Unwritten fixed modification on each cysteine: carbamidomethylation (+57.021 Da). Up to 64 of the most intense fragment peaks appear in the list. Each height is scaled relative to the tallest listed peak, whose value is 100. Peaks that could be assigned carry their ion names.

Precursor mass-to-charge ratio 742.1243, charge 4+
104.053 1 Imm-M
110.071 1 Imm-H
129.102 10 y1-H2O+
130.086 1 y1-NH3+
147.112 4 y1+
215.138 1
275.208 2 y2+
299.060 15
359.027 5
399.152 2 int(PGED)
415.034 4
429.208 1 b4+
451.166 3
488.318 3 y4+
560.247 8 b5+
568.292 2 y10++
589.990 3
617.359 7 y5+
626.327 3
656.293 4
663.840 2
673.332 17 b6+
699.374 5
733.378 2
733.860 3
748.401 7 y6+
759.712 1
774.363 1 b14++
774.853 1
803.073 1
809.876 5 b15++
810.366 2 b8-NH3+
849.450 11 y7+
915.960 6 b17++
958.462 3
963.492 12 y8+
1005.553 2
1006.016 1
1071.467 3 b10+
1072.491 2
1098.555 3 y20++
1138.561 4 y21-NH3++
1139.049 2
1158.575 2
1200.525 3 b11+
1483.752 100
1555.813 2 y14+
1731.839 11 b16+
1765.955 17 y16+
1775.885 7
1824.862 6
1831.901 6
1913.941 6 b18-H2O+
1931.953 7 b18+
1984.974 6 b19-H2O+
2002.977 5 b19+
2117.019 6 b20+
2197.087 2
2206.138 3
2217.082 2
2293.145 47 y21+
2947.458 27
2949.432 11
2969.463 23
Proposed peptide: KDGQMLPGEDEPLHALVTANTMENVKK (secure, 99%)
Mods: none | Elemental formula: C126H209N35O43S2 | Monoisotopic mass: 2964.4685 Da | Mass error: -0.1 ppm | Intensity explained: 47% | Backbone bonds with an ion: 19 of 26 | Precursor neutral mass: 2964.468 Da | Order not shown by the fragments: K1-Q4, G8-D10, P12-L13, N24-V25

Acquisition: Source species: Homo sapiens. Sample conditions: strain: HCT116; material: cells; treatment: DSP crosslinking; extract: immunoprecipitation, on-bead tryptic digest. The digesting enzyme was trypsin. Mass spectrometer: Q Exactive Plus. Fragment peaks have been charge-reduced to 1+ wherever their charge could be determined.